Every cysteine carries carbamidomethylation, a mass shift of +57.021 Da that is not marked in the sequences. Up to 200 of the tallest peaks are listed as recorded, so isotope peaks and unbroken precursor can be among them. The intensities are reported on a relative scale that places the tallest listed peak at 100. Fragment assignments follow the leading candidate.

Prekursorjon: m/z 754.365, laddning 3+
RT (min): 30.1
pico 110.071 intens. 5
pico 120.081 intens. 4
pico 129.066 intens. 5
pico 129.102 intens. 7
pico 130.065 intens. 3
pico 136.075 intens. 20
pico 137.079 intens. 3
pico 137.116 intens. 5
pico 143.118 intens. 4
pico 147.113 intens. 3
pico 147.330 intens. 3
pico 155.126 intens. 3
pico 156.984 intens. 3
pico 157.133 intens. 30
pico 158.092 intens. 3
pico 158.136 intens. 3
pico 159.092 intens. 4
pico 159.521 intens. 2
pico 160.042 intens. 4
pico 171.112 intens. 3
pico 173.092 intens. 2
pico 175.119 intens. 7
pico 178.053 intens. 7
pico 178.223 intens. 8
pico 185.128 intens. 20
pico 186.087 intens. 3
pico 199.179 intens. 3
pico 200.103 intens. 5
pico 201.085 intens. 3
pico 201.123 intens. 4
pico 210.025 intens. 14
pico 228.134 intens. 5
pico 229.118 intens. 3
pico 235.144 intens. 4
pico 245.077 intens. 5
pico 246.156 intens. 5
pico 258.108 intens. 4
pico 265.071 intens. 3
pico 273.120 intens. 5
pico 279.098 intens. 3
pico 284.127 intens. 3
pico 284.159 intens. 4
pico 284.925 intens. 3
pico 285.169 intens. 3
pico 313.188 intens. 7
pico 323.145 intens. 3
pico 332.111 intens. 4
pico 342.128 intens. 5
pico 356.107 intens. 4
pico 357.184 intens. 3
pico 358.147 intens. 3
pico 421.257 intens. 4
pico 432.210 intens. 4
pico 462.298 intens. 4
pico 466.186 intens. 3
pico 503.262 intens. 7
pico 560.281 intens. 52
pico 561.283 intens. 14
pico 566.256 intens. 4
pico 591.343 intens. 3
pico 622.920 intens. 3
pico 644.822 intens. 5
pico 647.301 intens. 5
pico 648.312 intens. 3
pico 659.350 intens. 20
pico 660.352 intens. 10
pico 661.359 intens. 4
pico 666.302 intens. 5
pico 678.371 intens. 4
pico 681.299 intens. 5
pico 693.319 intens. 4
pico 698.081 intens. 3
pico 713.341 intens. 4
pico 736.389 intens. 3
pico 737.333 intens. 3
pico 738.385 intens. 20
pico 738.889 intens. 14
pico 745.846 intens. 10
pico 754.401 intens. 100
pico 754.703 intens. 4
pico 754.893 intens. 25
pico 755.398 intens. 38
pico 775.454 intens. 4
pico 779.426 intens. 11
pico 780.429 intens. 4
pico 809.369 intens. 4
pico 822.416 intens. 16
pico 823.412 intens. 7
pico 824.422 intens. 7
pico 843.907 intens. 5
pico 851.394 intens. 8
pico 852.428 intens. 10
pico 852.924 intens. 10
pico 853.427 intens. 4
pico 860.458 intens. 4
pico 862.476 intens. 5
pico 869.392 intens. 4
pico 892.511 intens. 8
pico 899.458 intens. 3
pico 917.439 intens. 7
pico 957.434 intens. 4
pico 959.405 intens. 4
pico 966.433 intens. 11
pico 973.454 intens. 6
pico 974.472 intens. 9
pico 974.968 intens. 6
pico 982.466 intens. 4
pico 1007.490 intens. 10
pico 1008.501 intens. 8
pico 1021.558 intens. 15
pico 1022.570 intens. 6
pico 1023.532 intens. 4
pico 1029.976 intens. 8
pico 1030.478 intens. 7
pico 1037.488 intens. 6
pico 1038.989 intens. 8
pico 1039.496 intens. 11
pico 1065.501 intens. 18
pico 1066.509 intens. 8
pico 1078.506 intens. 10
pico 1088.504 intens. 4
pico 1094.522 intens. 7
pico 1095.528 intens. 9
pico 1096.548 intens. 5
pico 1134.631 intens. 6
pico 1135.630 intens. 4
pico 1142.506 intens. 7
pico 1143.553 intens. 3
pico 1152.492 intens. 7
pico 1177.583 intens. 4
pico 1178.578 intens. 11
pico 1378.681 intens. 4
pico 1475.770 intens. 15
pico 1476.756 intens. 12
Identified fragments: 137.116: y(1)-18, 155.126: y(1), 157.133: a(2), 158.136: a(2) M+1, 185.128: b(2), 342.128: internal PDE, 462.298: y(4), 591.343: y(5), 678.371: y(6), 738.385: y(13)^2, 738.889: y(13)^2 M+1, 779.426: y(7), 780.429: y(7) M+1, 843.907: y(16)-17^2, 852.428: y(16)^2, 852.924: y(16)^2 M+1, 853.427: y(16)^2 M+2, 892.511: y(8), 974.472: y(18)^2, 974.968: y(18)^2 M+1, 1021.558: y(9), 1022.570: y(9) M+1, 1029.976: y(19)-18^2, 1030.478: y(19)-18^2 M+1, 1038.989: y(19)^2, 1039.496: y(19)^2 M+1, 1095.528: y(20)^2, 1134.631: y(10), 1135.630: y(10) M+1, 1378.681: y(12), 1475.770: y(13)
Proposed sequence: AIEDEGGNPDEIEITSEGNK[Label:13C(6)15N(2)]K[Label:13C(6)15N(2)] - 99%
Mods: a heavy SILAC label on K20 and a heavy SILAC label on K21; Source protein: Scaffold attachment factor B1 (SAFB, Q15424); Neutral mass: 2260.073 Da; Stretches of unproven order: D4-E5, G6-N8, D10-E11, G18-K20

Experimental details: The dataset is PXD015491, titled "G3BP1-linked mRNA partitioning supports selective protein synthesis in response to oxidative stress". The biological source of the sample is Homo sapiens. The sample: strain: PC-3; material: cells; extract: streptavidin pull-down of APEX-biotinylated proteins; silac mix: light empty-vector APEX control and heavy APEX-G3BP1. Protein cleavage by trypsin. Instrument = Orbitrap Fusion Lumos; fragmentation = HCD.